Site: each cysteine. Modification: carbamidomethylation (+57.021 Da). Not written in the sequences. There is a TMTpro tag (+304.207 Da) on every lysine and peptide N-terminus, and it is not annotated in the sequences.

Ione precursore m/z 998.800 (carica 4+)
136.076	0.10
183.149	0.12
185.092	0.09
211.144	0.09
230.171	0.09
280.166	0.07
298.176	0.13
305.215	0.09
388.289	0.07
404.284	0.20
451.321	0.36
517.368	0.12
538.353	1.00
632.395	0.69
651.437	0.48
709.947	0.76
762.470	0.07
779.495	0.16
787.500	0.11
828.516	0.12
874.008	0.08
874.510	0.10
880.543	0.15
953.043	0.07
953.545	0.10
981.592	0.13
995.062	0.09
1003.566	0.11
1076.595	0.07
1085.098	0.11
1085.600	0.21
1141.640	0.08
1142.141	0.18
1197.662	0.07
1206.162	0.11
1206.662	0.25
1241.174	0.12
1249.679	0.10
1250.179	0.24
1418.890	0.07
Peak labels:
- y1 +K, 451.321
- y2 +S, 538.353
- y3 +L, 651.437
- y4 +Q, 779.495
- y5 +T, 880.543
- y6 +T, 981.592
- y8 +SE, 1197.662
- b1 +V, 404.284
- b2 +I, 517.368
- b3 +D, 632.395
- b5 +PV, 828.516
- b8 +TGK, 1418.890
- b8++, 709.947
- b11++ +PCA, 874.008
- b13++ +GT, 953.043
- b14++ +T, 1003.566
- b15++ +Y, 1085.098
- b16++ +L, 1141.640
- b17++ +E, 1206.162
- b18++ +S, 1249.679
- y4-NH3, 762.470
- b14-NH3++, 995.062
- b15-NH3++, 1076.595
- b18-NH3++, 1241.174
- int(PL-CO), 183.149
- int(SP), 185.092
- int(PL), 211.144
- int(PVT-H2O), 280.166
- int(PVT), 298.176
- int(PVTGK), 787.500
- Y immonium, 136.076
- intact tag, 305.215
- b11++ isotope, 874.510
- b13++ isotope, 953.545
- b15++ isotope, 1085.600
- b16++ isotope, 1142.141
- b17++ isotope, 1206.662
- b18++ isotope, 1250.179
Peptide call: VIDPVTGKPCAGTTYLESPLSSETTQLSK, 99%
Modified residues: only the fixed ones | Elemental formula: C157[13C]21H294N36[15N]6O57S | Theoretical neutral mass: 3991.1645 Da | Matched intensity: 98% | Cleavages seen: 19 of 28 | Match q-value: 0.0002 | Measured neutral mass: 3991.171 Da | Residues whose order the peaks leave open: P4-V5, T6-K8, P9-A11, G12-T13, P19-S21, S22-E23

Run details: The sample was prepared from Homo sapiens. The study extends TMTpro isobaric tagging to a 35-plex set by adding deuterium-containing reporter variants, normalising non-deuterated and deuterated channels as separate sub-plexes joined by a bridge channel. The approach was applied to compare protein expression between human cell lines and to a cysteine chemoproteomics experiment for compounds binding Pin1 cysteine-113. Sample conditions: material: cells. The proteins were cleaved with trypsin. Fragmentation method: HCD.